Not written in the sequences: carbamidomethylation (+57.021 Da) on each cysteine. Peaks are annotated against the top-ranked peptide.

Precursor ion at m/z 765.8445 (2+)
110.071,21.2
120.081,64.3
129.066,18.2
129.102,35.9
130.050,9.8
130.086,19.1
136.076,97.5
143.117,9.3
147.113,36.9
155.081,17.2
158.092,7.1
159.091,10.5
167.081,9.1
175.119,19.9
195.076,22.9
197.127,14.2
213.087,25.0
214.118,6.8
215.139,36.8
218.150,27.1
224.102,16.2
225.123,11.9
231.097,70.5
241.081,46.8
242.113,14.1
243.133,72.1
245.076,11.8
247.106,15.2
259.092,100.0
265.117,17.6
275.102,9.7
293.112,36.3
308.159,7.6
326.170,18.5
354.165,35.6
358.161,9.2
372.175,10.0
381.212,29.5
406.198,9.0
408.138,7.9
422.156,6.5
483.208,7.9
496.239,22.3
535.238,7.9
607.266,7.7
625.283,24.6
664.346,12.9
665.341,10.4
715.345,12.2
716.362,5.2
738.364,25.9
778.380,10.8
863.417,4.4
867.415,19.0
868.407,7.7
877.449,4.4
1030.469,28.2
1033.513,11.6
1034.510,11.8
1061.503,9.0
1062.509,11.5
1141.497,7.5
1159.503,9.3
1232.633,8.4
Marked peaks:
y1+	147.11
y2+	218.15
y3+	381.21
y4+	496.24
y5+	625.28
y6+	738.36
y7+	867.42
y8+	1030.47
y9+	1159.50
b2+	259.09
b3+	372.18
y1-H2O+	129.10
y1-NH3+	130.09
y5-H2O+	607.27
y9-H2O+	1141.50
b2-H2O+	241.08
b3-H2O+	354.17
b4-H2O+	483.21
a2+	231.10
internal EL-CO	215.14
internal EL-H2O	225.12
internal EL	243.13
internal ED	245.08
internal EY-CO	265.12
internal EY-H2O	275.10
internal EY	293.11
internal IED	358.16
internal LEY	406.20
internal EDY	408.14
internal EYE	422.16
internal ELEY	535.24
Imm-Y	136.08
Sequence: EELEYEIEDYAK - 99%
PTMs: none | Chemical formula: C68H99N13O27 | Monoisotopic mass: 1529.6773 Da | Precursor error: -1.9 ppm | Intensity explained: 67% | Cleavages seen: 10 of 11 | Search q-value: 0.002 | Observed mass: 1529.674 Da | Order not shown by the fragments: none

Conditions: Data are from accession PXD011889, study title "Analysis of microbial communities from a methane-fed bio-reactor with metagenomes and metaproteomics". Sample conditions: organism: bioreactor microbial community (Methylocystis, Pseudoxanthomonas, Meiothermus); treatment: methane with selenate as electron acceptor. Digestion was done with trypsin. Peptides were fragmented with HCD and the spectra were recorded on Q Exactive Plus.